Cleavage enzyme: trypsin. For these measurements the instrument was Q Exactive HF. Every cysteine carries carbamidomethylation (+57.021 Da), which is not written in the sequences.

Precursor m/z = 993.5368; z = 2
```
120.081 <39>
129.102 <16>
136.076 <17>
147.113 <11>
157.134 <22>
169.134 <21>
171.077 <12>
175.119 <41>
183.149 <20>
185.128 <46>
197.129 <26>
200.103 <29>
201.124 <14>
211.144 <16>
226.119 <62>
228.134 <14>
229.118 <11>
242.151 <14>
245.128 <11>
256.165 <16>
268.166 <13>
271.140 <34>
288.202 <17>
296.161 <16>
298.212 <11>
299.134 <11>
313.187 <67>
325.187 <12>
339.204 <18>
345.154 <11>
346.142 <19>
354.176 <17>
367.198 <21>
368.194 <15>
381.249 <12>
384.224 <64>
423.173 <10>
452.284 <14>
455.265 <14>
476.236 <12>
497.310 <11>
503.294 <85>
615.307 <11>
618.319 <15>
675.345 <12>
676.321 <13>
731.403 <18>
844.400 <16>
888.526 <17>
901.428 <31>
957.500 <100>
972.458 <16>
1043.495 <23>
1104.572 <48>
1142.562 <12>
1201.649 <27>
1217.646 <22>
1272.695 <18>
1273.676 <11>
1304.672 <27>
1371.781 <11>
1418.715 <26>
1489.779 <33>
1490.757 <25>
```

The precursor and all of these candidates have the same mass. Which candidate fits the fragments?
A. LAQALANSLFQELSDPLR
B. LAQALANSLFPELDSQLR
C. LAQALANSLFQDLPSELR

Answer: B (LAQALANSLFPELDSQLR).

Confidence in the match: confident
Fragment annotation: 120.08 [imm F] | 157.13 [a2+] | 175.12 [y1+] | 185.13 [b2+] | 200.10 [int(AQ)] | 201.12 [int(SL)] | 229.12 [int(LD)] | 242.15 [int(QL)] | 245.13 [int(FP)] | 256.17 [int(ALA)] | 271.14 [int(AQA)] | 288.20 [y2+] | 296.16 [b3-NH3+] | 313.19 [b3+] | 367.20 [b4-NH3+] | 384.22 [b4+] | 497.31 [b5+] | 503.29 [y4+] | 618.32 [y5+] | 731.40 [y6+] | 957.50 [y8+] | 1104.57 [y9+] | 1217.65 [y10+] | 1304.67 [y11+] | 1418.72 [y12+] | 1489.78 [y13+]